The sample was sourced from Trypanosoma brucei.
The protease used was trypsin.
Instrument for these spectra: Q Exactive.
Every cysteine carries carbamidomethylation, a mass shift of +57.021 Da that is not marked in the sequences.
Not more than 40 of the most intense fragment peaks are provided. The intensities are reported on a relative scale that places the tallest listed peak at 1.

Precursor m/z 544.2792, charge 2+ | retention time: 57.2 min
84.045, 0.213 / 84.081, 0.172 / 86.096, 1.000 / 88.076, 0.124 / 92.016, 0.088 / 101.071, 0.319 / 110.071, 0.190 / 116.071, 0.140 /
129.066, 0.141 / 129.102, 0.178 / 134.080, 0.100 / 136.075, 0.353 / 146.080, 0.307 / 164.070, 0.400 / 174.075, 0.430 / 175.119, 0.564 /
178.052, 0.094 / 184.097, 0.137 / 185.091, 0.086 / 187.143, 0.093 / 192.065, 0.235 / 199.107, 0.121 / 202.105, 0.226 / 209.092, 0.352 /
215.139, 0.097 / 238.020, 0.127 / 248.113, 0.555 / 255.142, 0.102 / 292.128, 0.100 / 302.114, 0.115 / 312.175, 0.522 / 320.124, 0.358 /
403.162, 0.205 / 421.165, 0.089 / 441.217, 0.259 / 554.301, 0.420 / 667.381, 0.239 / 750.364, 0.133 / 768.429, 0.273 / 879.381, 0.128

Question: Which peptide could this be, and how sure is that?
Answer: [Formyl]-YQTLIEHR
Conf.: 85%
Could also be: none close

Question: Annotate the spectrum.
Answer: Imm-L/I at 86.096; y1 at 175.119; y2 at 312.175; y4 at 554.301; a1 at 164.070; b2 at 320.124; Imm-Y at 136.075; Imm-Q at 101.071; y6 at 768.429; y3 at 441.217; y5 at 667.381; b1 at 192.065; Imm-E-18 at 84.045; b3-18 at 403.162; Imm-H at 110.071; b2-18 at 302.114; a2 at 292.128; TL internal at 215.139; TL-28 internal at 187.143; b3 at 421.165

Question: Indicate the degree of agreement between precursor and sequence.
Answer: The calculated m/z is 544.2802, so the error is -1.8 ppm.

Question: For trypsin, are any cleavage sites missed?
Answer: None were missed.

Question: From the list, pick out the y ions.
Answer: y1, y2, y3, y4, y5 and y6.

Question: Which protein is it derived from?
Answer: Succinyl-CoA:3-ketoacid-coenzyme A transferase (Tb11.02.0290, Q386P1), residues 247 to 254.